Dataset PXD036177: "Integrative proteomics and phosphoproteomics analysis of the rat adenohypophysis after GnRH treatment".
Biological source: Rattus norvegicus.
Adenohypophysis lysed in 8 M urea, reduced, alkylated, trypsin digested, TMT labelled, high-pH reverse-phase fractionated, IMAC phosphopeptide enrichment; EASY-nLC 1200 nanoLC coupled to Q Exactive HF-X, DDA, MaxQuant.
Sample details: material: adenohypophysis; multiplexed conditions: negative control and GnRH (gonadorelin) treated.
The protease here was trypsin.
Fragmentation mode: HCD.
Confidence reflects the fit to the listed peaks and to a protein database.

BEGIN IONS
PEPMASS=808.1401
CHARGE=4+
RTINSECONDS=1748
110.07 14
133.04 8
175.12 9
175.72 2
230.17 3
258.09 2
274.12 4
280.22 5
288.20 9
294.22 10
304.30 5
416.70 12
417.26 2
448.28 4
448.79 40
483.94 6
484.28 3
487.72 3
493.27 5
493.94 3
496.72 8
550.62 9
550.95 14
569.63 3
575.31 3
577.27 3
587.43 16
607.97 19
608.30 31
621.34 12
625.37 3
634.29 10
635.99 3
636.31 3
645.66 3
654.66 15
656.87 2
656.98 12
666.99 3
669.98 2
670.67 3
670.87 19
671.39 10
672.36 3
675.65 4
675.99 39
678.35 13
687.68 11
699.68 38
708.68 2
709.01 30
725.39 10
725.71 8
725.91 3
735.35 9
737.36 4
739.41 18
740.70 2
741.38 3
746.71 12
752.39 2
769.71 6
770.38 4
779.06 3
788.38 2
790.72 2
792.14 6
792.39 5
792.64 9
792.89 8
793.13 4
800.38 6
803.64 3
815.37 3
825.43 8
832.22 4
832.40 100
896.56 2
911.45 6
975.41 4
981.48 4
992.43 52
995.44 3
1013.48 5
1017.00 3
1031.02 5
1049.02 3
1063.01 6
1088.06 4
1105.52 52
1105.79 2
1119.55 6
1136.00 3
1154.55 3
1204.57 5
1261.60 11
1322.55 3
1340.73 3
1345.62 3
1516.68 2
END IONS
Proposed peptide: [TMT6plex]-K[TMT6plex]PPDAGGC[Carbamidomethyl]VHGDGDM[Oxidation]GVLC[Carbamidomethyl]PTGC[Carbamidomethyl]ELR
Conf.: 0.99
Mass error: +3.8 ppm
Backbone bonds with an ion: 18 of 25
Taxon: Rattus norvegicus
Stretches of unproven order: P2-D4, A5-C8, G11-D12, C23-E24
Interpreted peaks: 110.07 is immonium H; 133.04 is immonium C(cam); 175.12 is y1; 230.17 is whole tag; 258.09 is int(C[Carbamidomethyl]P); 274.12 is int(LC[Carbamidomethyl]); 288.20 is y2; 294.22 is b1++; 416.70 is y7++; 448.79 is b4++; 487.72 is y8-H2O++; 493.27 is b10+++; 496.72 is y8++; 550.62 is b12+++; 550.95 is b12+++ isotope; 569.63 is b13+++; 577.27 is y4; 587.43 is b1; 607.97 is b14+++; 608.30 is b14+++ isotope; 621.34 is b8++; 634.29 is y5; 656.98 is b15+++; 670.87 is b9++; 675.99 is b16+++; 709.01 is b17+++; 735.35 is y6; 739.41 is b10++; 746.71 is b18+++; 792.14 is parent-CH4SO++++; 792.39 is parent-CH4SO++++ isotope; 792.64 is parent-CH4SO++++ 2nd isotope; 792.89 is parent-CH4SO++++ 3rd isotope; 803.64 is parent-H2O++++; 815.37 is y7-NH3; 825.43 is b12++; 832.40 is y7; 896.56 is b4; 911.45 is b14++; 975.41 is y8-NH3; 992.43 is y8; 1013.48 is b16++; 1063.01 is b17++; 1105.52 is y9; 1119.55 is b18++; 1204.57 is y10; 1261.60 is y11; 1340.73 is b9; 1516.68 is y14-CH4SO